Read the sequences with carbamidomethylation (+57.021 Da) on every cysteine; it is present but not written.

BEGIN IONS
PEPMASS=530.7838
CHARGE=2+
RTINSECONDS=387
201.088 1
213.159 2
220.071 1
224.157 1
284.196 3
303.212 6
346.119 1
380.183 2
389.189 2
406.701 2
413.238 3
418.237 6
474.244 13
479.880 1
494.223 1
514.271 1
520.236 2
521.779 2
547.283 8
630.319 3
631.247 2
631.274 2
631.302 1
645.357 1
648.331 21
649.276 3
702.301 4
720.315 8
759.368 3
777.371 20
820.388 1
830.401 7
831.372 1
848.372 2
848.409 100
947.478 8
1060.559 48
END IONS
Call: LVAETEDRK
Conf.: 99%
Elemental formula: C44H77N13O17 | Monoisotopic mass: 1059.5560 Da | Matched intensity: 89% | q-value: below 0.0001 | Measured neutral mass: 1059.553 Da | Order taken from the database: R8-K9
Fragment annotation:
ion	m/z
int AE	201.088
b2	213.159
b3	284.196
y2	303.212
y6-H2O 2+	380.183
y6 2+	389.189
b4	413.238
y3	418.237
y8 2+	474.244
precursor-H2O 2+	521.779
y4	547.283
y5-H2O	630.319
y5-NH3	631.302
y5	648.331
y6-H2O	759.368
y6	777.371
y7-H2O	830.401
y7-NH3	831.372
y7	848.409
y8	947.478
precursor	1060.559

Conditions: Sample origin: Saccharomyces cerevisiae. Experimental condition: strain: BY4741; material: isolated vacuoles; genotype: wild type; time: stationary phase. Digestion protease: trypsin. Recorded on timsTOF Pro.